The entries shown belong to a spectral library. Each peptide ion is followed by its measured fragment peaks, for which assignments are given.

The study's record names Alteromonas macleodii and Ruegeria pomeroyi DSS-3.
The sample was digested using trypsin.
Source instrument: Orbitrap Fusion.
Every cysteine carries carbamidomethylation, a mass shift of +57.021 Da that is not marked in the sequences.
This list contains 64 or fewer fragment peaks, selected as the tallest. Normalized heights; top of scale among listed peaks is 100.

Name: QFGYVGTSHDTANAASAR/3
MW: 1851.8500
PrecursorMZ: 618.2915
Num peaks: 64
172.115 24
175.119 47 y1
178.134 14
183.113 13
193.097 34
217.137 98
221.092 16
223.155 100
226.118 15
230.129 41
231.112 53
245.132 36
248.139 33 a2
251.150 61
253.093 18
258.126 17 b2-18
259.107 24 b2-17
260.196 17
316.167 22
317.219 19
318.222 20
346.224 16
358.217 14
401.214 32
404.225 19 y4
409.076 40
411.072 29
414.070 16
418.242 19
431.306 19
437.071 19
451.196 30
475.262 23 y5
487.262 14
507.241 41 y10^2+
537.735 21 b10-18^2+
550.756 19 y11^2+
556.345 57
586.332 21
589.308 29 y6
612.283 29 precursor-18^3+
620.787 15 y13-18^2+
629.790 51 y13^2+
630.303 50
660.341 32 y7
662.310 13
679.332 49 y14^2+
699.412 26
706.887 29
733.346 26
759.362 28
761.388 63 y8
789.365 21 y16^2+
848.373 27
871.446 14
876.415 80 y9
885.512 15
906.431 29
919.413 26
984.534 44
990.448 71
1013.474 20 y10
1035.469 19
1122.503 19
How sure: 0.99